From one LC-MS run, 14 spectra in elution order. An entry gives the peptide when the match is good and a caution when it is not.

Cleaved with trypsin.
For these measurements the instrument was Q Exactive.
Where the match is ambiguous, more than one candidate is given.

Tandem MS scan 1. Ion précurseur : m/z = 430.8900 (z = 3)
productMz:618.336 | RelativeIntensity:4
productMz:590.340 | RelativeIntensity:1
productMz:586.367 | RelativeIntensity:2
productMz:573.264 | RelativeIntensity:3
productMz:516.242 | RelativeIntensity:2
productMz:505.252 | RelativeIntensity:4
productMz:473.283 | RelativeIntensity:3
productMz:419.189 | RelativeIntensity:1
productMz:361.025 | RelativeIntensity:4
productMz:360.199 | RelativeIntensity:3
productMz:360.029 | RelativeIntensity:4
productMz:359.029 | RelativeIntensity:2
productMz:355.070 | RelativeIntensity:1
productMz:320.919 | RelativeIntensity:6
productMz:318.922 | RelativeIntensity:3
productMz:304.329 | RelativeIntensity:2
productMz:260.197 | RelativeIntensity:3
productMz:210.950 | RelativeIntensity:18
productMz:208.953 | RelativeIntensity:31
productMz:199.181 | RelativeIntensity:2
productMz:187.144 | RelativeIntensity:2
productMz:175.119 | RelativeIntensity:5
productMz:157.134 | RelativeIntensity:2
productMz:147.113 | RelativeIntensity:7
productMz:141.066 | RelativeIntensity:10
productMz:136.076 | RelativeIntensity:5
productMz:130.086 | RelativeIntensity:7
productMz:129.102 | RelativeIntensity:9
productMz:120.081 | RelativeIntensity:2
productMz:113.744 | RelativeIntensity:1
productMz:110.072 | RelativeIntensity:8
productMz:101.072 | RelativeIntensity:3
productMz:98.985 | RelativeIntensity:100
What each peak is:
  175.119 y1
  419.189 y3
  516.242 y4
  573.264 y5
  505.252 b4
  618.336 b5
  590.340 a5
  101.072 immonium Q
  136.076 immonium Y
Top candidate: RYQGLVGPEDR at M+1 80% / none of these 20%

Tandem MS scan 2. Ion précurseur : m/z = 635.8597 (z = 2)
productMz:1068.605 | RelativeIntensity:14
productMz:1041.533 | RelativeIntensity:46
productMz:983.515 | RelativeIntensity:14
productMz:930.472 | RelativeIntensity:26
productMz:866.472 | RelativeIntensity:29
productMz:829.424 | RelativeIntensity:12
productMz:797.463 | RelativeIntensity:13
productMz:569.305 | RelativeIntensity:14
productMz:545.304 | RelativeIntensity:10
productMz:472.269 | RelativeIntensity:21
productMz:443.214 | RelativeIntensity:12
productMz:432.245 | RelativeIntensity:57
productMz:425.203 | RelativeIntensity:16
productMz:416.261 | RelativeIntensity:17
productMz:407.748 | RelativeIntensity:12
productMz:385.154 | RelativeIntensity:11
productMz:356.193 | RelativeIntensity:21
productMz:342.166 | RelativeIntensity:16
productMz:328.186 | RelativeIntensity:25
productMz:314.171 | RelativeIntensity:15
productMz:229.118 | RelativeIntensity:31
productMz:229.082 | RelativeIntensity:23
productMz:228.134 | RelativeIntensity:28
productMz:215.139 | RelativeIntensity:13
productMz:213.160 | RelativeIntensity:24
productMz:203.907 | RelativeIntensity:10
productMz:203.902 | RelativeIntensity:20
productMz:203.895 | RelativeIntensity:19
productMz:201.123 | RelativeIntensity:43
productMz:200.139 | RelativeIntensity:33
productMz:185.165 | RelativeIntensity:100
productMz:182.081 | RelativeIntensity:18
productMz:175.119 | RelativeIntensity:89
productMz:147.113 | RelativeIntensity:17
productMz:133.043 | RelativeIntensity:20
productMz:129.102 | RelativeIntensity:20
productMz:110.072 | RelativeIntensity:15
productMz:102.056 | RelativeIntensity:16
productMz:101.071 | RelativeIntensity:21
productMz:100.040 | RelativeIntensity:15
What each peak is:
  175.119 y1
  416.261 y3
  545.304 y4
  407.748 y6^2
  472.269 y7^2
  213.160 b2
  328.186 b3
  983.515 b8
  797.463 y6-17
  1041.533 y8-17
  185.165 a2
  101.071 immonium Q
  102.056 immonium E
Top candidate: VIDD(+14.02)LREQIR 85% / none of these 15%

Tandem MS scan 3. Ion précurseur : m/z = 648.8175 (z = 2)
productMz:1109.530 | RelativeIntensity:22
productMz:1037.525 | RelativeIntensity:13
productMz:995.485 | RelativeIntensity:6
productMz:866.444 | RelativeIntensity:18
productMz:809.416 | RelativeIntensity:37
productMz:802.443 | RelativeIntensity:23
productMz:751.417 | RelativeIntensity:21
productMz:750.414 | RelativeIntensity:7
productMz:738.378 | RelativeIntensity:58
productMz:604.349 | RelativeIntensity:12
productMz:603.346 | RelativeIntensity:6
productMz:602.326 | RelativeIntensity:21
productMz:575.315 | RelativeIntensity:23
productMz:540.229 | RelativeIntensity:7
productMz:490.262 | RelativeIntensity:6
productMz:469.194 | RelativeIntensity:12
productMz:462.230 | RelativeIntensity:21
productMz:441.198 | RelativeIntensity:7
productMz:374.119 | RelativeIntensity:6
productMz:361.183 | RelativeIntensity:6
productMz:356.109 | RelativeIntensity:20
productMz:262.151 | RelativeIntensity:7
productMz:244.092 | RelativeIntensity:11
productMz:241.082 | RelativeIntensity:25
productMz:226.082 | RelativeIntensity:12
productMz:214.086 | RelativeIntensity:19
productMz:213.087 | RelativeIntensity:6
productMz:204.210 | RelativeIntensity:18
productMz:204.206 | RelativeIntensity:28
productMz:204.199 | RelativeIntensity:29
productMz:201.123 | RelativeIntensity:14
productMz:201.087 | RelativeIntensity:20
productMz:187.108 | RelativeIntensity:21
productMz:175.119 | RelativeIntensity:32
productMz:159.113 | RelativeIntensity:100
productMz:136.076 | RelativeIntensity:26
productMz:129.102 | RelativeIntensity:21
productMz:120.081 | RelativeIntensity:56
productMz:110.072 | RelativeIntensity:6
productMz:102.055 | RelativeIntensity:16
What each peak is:
  175.119 y1
  361.183 y3
  462.230 y4
  575.315 y5
  738.378 y6
  809.416 y7
  1037.525 y9
  374.119 b3
  241.082 b2-18
  356.109 b3-18
  469.194 b4-18
  540.229 b5-18
  102.055 a1
  136.076 immonium Y
Top candidate: EEDLAYITGER at M+1 90%

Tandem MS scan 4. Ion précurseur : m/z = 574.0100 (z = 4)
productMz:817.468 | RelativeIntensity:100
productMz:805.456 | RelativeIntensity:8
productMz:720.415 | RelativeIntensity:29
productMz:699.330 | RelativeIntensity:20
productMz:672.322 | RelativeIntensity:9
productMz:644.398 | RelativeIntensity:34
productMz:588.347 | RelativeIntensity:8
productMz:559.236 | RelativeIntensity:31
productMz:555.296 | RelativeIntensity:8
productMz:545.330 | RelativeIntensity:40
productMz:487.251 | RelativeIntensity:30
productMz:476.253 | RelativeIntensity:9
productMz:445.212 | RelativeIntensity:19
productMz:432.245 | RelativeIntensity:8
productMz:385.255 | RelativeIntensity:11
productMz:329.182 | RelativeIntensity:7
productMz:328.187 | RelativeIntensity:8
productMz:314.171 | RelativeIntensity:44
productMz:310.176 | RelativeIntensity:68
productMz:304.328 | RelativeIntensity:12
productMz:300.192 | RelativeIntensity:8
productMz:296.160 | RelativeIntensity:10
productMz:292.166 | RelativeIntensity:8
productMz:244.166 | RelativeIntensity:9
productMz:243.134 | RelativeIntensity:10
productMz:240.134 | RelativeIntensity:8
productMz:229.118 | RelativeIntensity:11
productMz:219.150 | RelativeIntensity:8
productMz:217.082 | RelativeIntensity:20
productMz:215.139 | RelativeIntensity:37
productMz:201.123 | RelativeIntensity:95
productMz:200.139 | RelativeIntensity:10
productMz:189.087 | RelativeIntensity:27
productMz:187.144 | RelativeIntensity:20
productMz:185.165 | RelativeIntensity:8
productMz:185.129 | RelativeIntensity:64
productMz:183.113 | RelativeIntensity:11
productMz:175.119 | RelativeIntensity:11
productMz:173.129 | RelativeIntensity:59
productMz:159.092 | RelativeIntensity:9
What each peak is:
  310.176 y2
  200.139 b2
  329.182 b3
  559.236 b5
  672.322 b6
  292.166 y2-18
  183.113 b2-17
  159.092 immonium W
Top candidate: AKEDDLTTEC(+57.02)HHMLWDYK at M+1 65% / none of these 35%

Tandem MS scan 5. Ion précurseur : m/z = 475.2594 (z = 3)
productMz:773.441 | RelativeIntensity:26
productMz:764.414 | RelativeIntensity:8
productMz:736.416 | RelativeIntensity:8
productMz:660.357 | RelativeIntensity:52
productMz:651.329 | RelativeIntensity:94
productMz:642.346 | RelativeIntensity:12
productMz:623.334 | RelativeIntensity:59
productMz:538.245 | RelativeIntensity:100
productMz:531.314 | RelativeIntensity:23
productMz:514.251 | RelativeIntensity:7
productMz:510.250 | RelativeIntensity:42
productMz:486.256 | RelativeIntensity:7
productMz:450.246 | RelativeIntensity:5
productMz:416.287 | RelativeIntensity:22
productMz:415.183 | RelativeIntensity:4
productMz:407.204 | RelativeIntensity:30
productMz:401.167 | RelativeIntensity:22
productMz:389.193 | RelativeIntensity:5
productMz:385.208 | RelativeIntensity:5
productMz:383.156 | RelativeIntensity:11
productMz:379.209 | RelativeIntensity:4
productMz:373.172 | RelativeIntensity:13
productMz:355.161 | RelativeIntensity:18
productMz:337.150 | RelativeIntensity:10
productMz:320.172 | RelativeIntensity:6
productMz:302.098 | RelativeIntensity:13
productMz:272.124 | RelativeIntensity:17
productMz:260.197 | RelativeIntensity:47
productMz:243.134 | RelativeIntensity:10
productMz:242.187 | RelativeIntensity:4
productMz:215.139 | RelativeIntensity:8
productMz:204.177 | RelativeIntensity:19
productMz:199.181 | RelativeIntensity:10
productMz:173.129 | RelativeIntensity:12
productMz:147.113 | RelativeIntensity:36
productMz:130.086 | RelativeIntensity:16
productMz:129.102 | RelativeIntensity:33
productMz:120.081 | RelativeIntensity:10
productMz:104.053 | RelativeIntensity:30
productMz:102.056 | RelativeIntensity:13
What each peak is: no assignments
Top candidate: unassigned

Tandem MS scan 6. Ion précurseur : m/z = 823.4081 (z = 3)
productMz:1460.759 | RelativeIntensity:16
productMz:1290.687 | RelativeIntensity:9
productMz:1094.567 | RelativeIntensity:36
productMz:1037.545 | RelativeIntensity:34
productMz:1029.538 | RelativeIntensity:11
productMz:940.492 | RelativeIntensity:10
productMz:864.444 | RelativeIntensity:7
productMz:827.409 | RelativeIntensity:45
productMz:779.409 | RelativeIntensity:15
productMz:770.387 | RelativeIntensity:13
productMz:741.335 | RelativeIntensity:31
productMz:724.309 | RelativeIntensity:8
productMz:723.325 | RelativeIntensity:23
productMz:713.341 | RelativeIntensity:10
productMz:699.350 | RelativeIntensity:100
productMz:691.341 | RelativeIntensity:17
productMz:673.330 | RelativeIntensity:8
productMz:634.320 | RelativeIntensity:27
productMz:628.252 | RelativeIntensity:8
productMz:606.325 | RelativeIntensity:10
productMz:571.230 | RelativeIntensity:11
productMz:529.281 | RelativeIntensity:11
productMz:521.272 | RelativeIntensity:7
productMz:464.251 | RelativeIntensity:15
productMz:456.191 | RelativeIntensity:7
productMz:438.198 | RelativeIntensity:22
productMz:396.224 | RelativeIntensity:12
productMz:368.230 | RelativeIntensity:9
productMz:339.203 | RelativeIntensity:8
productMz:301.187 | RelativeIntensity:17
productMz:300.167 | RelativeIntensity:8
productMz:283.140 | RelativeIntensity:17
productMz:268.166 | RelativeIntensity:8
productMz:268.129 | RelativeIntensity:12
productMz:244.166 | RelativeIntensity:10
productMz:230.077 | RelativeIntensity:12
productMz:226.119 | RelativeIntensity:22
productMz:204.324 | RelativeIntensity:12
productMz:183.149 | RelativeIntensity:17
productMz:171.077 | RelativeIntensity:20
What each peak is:
  244.166 y2
  301.187 y3
  529.281 y5
  699.350 y7
  770.387 y8
  827.409 y9
  940.492 y10
  1037.545 y11
  1094.567 y12
  1290.687 y14
  1460.759 y16
  779.409 y17^2
  864.444 y19^2
  571.230 b6
  628.252 b7
  741.335 b8
  723.325 b8-18
  724.309 b8-17
  713.341 a8
  171.077 internal P(+15.99)G
  226.119 internal PQ
  268.129 internal P(+15.99)GP
  268.166 internal GPL
  283.140 internal GPQ
  339.203 internal PLGA
  396.224 internal PQGI
  438.198 internal P(+15.99)GPP(+15.99)G
  456.191 internal P(+15.99)GPMG
  464.251 internal PP(+15.99)GPV
  521.272 internal PP(+15.99)GPVG
Top candidate: GC(+57.02)AGPQGIP(+15.99)GPP(+15.99)GPVGPLGAP(+15.99)GPMGPK 70% / none of these 30%

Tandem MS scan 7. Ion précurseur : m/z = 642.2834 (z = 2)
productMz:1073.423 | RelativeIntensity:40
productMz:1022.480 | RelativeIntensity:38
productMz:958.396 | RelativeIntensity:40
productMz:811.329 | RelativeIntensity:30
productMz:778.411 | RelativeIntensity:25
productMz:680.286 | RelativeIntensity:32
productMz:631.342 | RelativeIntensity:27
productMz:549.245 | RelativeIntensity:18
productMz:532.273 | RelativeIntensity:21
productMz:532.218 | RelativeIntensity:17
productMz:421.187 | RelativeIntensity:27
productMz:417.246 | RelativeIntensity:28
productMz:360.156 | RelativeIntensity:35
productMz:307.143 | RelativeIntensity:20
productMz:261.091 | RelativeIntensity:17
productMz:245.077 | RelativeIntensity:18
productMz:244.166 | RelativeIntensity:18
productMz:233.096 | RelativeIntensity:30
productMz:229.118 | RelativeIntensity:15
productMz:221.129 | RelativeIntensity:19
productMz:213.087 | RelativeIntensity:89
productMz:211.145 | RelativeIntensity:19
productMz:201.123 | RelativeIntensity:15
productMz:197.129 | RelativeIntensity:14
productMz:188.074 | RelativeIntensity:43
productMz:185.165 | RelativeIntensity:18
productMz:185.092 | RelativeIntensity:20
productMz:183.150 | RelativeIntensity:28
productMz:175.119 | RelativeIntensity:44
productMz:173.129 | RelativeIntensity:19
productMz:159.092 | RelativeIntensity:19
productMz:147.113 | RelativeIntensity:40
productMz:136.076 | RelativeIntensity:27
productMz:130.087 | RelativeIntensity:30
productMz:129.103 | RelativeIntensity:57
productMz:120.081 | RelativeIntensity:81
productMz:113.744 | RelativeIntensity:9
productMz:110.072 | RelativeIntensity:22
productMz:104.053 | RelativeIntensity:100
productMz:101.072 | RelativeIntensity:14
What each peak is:
  175.119 y1
  417.246 y3
  532.273 y4
  631.342 y5
  778.411 y6
  1022.480 y8
  261.091 b2
  233.096 a2
  104.053 immonium M
  120.081 immonium F
Top candidate: MEDEFVDLER at M+1 90%

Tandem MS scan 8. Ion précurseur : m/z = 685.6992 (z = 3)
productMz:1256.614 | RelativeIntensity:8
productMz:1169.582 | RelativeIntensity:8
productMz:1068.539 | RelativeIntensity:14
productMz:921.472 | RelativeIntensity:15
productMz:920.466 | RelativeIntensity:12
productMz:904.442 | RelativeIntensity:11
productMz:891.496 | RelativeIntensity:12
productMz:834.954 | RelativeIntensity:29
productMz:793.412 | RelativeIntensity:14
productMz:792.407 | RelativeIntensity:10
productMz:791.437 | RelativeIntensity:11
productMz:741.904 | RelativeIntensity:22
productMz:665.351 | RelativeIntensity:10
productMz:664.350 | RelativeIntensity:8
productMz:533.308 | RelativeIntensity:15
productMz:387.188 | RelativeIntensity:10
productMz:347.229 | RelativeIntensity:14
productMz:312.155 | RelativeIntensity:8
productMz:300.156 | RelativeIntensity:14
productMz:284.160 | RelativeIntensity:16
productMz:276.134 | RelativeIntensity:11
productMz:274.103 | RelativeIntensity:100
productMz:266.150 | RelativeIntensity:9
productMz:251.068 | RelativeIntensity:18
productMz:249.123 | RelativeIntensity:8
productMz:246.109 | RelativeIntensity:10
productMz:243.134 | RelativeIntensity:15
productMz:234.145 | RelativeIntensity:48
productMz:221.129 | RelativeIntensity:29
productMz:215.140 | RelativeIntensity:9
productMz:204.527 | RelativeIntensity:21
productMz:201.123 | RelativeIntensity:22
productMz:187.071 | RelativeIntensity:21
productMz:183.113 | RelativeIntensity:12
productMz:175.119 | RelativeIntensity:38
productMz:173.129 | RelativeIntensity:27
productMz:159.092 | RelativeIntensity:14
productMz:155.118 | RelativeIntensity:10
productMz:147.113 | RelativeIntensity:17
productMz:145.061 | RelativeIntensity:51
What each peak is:
  175.119 y1
  741.904 y13^2
  791.437 y14^2
  834.954 y15^2
  891.496 y16^2
  145.061 b2
  274.103 b3
  387.188 b4
  243.134 y4-17^2
  246.109 a3
  276.134 internal AFG
  300.156 internal GQ(+0.98)L
Top candidate: SGQ(+0.98)LSVDAIAFGHRLPMVR 90%

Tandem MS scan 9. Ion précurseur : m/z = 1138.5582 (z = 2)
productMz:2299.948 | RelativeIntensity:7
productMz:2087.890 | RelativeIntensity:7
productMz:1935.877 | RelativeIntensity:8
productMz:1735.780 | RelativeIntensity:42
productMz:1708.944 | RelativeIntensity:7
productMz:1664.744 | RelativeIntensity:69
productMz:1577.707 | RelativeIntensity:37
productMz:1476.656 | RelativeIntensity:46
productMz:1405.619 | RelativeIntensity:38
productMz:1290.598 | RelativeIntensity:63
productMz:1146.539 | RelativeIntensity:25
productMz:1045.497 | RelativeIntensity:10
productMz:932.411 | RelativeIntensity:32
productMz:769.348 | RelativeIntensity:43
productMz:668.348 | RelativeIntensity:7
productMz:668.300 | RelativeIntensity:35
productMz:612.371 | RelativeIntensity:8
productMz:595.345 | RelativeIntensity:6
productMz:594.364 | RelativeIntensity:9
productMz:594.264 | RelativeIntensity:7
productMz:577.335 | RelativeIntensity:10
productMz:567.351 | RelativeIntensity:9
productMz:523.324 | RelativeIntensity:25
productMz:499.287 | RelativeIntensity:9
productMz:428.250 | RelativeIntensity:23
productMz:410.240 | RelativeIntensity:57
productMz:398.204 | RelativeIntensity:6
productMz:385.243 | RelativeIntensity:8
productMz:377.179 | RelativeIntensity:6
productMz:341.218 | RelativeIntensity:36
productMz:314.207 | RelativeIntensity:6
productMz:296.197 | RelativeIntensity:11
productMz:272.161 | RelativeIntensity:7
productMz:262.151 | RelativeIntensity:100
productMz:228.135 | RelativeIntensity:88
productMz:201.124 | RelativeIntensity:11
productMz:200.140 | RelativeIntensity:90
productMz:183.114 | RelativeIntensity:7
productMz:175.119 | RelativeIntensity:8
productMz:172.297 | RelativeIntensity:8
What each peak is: no assignments
Top candidate: none found

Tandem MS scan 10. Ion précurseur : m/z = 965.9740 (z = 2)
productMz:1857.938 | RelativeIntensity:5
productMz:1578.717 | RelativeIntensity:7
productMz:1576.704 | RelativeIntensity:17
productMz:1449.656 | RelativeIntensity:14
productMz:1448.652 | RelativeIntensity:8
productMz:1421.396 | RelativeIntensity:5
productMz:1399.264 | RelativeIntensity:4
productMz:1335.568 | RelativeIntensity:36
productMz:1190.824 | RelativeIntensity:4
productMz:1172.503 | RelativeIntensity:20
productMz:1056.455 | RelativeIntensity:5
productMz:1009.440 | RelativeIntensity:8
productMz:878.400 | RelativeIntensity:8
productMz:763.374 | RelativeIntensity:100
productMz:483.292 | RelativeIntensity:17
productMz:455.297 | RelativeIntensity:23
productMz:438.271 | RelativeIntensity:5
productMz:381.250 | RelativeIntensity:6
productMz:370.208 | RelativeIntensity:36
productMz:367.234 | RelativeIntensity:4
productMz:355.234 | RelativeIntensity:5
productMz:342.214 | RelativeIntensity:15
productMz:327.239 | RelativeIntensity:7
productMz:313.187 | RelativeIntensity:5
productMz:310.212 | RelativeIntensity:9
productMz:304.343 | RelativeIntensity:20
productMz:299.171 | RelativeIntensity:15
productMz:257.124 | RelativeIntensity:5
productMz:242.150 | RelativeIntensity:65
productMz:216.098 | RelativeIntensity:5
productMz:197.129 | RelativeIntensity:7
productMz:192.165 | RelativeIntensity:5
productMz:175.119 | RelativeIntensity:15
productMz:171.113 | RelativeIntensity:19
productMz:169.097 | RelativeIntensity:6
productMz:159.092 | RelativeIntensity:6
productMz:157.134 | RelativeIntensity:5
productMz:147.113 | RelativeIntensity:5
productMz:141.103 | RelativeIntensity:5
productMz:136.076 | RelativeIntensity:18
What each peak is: no assignments
Top candidate: unknown

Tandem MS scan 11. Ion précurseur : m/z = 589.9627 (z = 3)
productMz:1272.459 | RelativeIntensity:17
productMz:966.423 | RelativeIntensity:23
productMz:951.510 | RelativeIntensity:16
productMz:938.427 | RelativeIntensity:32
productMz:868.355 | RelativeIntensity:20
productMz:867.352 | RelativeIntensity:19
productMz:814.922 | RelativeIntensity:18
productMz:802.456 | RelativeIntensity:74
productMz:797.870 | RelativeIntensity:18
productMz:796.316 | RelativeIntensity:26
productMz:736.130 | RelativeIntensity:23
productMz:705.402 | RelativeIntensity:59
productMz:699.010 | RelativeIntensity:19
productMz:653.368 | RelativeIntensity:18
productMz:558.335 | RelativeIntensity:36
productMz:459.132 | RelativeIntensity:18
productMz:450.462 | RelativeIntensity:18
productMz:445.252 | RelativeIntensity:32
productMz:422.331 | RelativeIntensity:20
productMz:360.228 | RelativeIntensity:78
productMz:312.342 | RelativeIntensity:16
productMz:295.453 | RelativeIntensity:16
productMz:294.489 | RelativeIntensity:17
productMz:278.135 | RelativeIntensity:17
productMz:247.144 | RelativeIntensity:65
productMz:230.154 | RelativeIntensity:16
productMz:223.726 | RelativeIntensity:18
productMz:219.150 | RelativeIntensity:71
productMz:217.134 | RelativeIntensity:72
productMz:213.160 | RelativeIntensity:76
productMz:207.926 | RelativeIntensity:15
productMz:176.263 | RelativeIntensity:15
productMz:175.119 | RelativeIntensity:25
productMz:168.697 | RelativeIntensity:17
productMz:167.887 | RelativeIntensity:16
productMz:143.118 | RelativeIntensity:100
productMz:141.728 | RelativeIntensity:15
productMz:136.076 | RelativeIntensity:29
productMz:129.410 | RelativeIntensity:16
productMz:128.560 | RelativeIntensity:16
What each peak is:
  175.119 y1
  445.252 y4
  558.335 y5
  705.402 y6
  802.456 y7
  796.316 b7
  867.352 b8
  966.423 b9
  143.118 a2
  938.427 a9
  868.355 b8 isotope
Top candidate: AVDMELDAVPFLGNVR and a sodium ion in place of a proton (+21.982 Da), position not fixed by the fragments 40% / none of these 60%

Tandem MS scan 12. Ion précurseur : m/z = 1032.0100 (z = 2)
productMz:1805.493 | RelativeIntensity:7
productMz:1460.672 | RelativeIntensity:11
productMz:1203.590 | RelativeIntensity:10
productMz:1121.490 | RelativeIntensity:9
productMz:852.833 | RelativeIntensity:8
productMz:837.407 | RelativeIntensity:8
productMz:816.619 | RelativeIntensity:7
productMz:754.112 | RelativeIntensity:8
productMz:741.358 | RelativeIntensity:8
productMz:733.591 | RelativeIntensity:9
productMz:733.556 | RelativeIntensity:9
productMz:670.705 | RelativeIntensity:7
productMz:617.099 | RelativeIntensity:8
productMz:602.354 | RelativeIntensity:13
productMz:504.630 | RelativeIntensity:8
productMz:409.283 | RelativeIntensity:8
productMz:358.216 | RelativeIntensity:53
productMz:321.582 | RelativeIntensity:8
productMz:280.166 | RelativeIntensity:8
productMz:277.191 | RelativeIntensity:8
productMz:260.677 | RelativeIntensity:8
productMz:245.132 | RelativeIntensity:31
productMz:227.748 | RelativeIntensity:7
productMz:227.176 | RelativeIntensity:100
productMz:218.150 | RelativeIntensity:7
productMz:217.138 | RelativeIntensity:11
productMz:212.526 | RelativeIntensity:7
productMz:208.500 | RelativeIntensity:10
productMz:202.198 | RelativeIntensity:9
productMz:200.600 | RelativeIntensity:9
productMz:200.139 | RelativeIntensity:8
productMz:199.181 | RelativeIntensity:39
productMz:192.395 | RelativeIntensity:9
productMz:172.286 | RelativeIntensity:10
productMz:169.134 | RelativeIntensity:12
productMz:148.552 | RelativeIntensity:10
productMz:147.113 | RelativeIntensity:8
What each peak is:
  147.113 y1
  218.150 y2
  602.354 y6
  227.176 b2
  358.216 b3
  1460.672 b12
  200.139 y2-18
  199.181 a2
  217.138 internal LM-28
  245.132 internal LM
Top candidate: LLMLMEENEDEIAEALAK at M+1 90%

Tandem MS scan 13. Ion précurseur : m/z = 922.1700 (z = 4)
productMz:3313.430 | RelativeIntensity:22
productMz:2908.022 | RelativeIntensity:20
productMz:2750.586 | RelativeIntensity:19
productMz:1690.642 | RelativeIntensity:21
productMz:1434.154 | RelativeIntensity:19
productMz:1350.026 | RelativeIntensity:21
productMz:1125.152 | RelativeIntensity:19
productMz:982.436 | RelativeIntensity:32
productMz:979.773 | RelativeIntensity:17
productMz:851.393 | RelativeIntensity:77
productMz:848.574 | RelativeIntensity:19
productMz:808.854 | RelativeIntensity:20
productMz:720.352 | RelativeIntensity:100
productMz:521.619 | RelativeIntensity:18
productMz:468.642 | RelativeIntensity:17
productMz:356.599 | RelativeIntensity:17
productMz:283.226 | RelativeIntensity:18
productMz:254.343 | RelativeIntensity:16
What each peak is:
  720.352 y6
  851.393 y7
  982.436 y8
  3313.430 y29
Top candidate: ELENMVRDVDADGSGHIDFNEFLVMMSQTQEK at M+1 30% / ELENMVRDVDADGSGHIDFN(+0.98)EFLVMMSQTQEK 15% / ELEN(+0.98)MVRDVDADGSGHIDFNEFLVMMSQTQEK 15% / none of these 40%
Either deamidation, or the instrument picked a heavier isotope.

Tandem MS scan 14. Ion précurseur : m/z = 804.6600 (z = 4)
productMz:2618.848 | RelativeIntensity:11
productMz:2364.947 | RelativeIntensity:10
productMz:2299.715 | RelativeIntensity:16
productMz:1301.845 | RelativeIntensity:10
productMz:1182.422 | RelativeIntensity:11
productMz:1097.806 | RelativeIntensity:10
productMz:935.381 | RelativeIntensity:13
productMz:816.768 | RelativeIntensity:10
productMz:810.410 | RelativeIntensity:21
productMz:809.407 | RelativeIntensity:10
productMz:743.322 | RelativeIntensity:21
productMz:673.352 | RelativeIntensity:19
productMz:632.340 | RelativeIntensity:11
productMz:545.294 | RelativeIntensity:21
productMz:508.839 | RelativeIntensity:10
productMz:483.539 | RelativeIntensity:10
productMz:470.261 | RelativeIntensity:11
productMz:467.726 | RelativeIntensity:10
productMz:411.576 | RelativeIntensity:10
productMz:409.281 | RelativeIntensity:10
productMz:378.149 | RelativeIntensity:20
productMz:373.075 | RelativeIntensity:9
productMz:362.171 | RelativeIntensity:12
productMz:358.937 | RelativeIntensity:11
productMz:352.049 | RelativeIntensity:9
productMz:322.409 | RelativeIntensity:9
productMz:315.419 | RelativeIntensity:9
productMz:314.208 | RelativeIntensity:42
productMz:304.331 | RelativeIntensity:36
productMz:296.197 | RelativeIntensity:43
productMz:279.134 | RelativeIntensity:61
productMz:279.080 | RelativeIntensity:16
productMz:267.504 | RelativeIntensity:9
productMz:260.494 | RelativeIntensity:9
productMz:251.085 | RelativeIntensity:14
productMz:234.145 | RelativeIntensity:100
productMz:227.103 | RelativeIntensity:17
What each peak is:
  234.145 y2
  545.294 y5
  673.352 y7
  810.410 y8
  314.208 b3
  296.197 b3-18
  409.281 b4-18
Top candidate: LVTLLQTLGDRFSDQEIDDMLHGAPVDSK at M+2 60% / none of these 40%